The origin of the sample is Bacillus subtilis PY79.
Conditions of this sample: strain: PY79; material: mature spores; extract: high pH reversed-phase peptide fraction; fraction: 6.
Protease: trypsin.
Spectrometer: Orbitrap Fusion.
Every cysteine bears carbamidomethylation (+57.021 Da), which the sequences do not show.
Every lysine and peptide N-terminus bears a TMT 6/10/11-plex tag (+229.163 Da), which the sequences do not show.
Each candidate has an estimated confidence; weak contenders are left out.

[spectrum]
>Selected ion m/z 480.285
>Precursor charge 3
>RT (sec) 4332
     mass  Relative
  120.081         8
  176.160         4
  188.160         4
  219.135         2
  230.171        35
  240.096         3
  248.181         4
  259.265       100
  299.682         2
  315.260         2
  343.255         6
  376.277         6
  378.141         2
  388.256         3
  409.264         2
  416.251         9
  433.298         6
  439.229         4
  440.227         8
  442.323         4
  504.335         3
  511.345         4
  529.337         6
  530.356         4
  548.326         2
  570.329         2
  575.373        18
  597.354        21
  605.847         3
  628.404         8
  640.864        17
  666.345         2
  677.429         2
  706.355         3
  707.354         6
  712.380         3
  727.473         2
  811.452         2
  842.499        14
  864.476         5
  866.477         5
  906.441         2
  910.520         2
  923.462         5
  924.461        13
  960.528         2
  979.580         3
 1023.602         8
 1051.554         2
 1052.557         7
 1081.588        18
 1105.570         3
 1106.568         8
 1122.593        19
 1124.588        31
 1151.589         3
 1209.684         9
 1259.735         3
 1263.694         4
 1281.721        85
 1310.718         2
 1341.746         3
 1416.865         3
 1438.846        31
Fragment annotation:
* 376.28 = y1 +K
* 433.30 = y2 +G
* 504.34 = y3 +A
* 575.37 = y4 +A
* 712.38 = y5 +D[Cation:Na]
* 811.45 = y6 +V
* 910.52 = y7 +V
* 1023.60 = y8 +L
* 416.25 = b1 +W
* 529.34 = b2 +L
* 628.40 = b3 +V
* 727.47 = b4 +V
* 864.48 = b5 +D[Cation:Na]
* 388.26 = a1
* 1438.85 = precursor
* 230.17 = tag ion
Putative peptide: WLVVDAAGK, carrying a sodium ion in place of a proton (+21.982 Da) at an undetermined site 0.40 / something unlisted 0.60